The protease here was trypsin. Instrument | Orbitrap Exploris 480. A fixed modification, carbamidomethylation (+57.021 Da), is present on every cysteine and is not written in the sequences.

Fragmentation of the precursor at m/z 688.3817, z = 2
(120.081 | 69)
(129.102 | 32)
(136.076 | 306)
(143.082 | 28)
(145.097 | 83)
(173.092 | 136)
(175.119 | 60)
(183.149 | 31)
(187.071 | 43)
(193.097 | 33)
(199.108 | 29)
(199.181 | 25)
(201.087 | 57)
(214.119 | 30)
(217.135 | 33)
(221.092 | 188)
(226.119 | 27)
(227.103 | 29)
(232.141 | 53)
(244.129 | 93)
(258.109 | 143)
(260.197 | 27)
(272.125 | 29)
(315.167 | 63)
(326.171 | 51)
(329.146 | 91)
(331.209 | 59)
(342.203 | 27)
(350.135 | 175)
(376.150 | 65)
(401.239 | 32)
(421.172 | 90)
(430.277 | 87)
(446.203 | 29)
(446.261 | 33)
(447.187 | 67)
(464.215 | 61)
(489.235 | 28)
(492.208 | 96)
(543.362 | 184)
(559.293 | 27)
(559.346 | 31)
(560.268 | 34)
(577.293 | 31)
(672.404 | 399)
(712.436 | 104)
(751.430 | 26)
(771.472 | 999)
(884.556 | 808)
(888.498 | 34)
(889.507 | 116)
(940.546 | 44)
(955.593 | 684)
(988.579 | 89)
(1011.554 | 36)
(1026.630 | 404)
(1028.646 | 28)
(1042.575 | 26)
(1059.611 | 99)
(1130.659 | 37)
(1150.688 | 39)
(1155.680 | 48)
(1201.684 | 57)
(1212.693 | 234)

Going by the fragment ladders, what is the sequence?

With m/z 688.3817 and charge 2+, the precursor has a neutral mass of 1374.749 Da.

y series, reading in from the C-terminus, initial value water plus a proton (19.018):
y1 175.119: +156.101 = R
y2 232.141: +57.022 = G
y3 331.209: +99.068 = V
y4 430.277: +99.068 = V
y5 543.362: +113.085 = L/I
y6 672.404: +129.042 = E
y7 771.472: +99.068 = V
y8 884.556: +113.084 = L/I
y9 955.593: +71.037 = A
y10 1026.630: +71.037 = A
y11 1155.680: +129.050 = E
y12 1212.693: +57.013 = G
Last y ion to MH+: 163.06 = Y

b-ion series, N-terminus onward, starting at 1.007 (a proton):
b2 221.092: +220.085 = perhaps G + Y (order unknown)
b3 350.135: +129.043 = E
b4 421.172: +71.037 = A
b5 492.208: +71.036 = A

The matched sequence, YGEAAIVELVVGR, has a theoretical mass of 1374.751 Da. The ladders do not distinguish L from I.

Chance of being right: 0.99
Fragment matches:
| m/z | ion |
|---|---|
| 136.076 | Y immonium |
| 143.082 | int. AA |
| 173.092 | int. EA-CO |
| 175.119 | y1+ |
| 187.071 | int. GE |
| 193.097 | a2+ |
| 201.087 | int. EA |
| 221.092 | b2+ |
| 232.141 | y2+ |
| 258.109 | int. GEA |
| 272.125 | int. EAA |
| 329.146 | int. GEAA |
| 331.209 | y3+ |
| 342.203 | int. IVE |
| 350.135 | b3+ |
| 421.172 | b4+ |
| 430.277 | y4+ |
| 464.215 | a5+ |
| 492.208 | b5+ |
| 543.362 | y5+ |
| 672.404 | y6+ |
| 771.472 | y7+ |
| 884.556 | y8+ |
| 955.593 | y9+ |
| 1026.630 | y10+ |
| 1155.680 | y11+ |
| 1212.693 | y12+ |